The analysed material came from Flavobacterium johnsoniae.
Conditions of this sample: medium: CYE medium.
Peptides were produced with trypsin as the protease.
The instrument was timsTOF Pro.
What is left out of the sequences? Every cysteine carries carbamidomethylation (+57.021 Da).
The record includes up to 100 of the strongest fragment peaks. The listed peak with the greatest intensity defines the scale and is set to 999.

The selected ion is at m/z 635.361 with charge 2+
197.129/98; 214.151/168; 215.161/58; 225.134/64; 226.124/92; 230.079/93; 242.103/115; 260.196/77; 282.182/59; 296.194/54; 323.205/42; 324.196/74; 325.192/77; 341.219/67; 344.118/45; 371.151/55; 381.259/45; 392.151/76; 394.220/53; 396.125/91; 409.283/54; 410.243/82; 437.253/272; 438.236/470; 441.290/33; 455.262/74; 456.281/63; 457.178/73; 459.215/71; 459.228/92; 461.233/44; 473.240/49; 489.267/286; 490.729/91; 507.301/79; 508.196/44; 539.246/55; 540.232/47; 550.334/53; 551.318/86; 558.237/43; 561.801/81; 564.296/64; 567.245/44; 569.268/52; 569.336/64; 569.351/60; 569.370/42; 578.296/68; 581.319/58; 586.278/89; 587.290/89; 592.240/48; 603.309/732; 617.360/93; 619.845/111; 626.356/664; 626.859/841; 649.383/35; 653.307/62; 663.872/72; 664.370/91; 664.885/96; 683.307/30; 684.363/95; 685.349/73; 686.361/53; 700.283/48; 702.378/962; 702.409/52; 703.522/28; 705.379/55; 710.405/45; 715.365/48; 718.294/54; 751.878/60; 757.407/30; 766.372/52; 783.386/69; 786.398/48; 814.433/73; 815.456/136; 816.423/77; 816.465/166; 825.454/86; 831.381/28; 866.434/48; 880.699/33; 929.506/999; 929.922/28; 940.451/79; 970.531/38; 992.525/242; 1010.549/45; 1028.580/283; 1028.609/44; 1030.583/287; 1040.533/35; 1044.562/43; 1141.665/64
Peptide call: QLVNLVNDNIK (confidence 99%)
Elemental formula: C55H96N16O18
Monoisotopic mass: 1268.7089 Da
Share of listed intensity explained: 57%
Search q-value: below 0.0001
Protein match: Cell division protein FtsX (ftsX, A5FMG4)
Protein positions: 151-161
Residues whose order the peaks leave open: D8-N9, I10-K11
Identified fragments: internal ND = 230.079, y_2 = 260.196, b_3-H2O = 323.205, b_3 = 341.219, internal NDN = 344.118, b_4-H2O = 437.253, b_4-NH3 = 438.236, b_4 = 455.262, y_4 = 489.267, b_5-H2O = 550.334, b_5-NH3 = 551.318, y_5-NH3 = 586.278, y_5 = 603.309, p-H2O 2+ = 626.356, p-H2O 2+ isotope = 626.859, y_6-H2O = 684.363, y_6-NH3 = 685.349, y_6 = 702.378, y_7 = 815.456, y_8 = 929.506, b_9-H2O = 992.525, y_9 = 1028.580, y_10 = 1141.665